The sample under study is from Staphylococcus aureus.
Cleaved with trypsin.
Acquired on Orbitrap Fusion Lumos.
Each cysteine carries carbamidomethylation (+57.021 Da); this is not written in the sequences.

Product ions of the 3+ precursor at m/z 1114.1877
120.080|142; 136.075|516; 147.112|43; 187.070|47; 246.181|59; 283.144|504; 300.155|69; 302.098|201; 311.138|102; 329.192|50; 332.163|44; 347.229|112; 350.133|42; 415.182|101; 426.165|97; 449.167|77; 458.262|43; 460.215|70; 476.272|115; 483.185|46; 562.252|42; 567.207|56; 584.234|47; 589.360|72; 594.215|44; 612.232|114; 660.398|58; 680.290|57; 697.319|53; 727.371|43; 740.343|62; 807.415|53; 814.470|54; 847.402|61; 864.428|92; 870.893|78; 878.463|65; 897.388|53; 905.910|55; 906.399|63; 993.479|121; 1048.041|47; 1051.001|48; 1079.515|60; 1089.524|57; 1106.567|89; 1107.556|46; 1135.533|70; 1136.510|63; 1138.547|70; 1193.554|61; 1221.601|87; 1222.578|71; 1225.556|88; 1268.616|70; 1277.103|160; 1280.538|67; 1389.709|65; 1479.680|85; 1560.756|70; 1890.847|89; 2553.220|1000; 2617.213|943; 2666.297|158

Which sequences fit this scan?
YFNGELPAYQGPLHELDEEMEAM[+15.9949]ALETVK
Confidence in the match: 0.98
Other contenders: none in contention

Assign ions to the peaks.
120.080: immonium F | 136.075: immonium Y | 147.112: y1 | 187.070: internal GE | 246.181: y2 | 283.144: a2 | 300.155: internal GEL | 311.138: b2 | 332.163: internal PAY | 347.229: y3 | 458.262: y4-H2O | 476.272: y4 | 589.360: y5 | 594.215: b5-NH3 | 660.398: y6 | 807.415: y7 | 814.470: y8-CH4SO | 878.463: y8 | 1051.001: y18++ | 1079.515: y19++ | 1138.547: y10 | 1890.847: y16 | 2553.220: y23-CH4SO | 2617.213: y23 | 2666.297: y24-CH4SO

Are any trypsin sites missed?
The peptide contains none.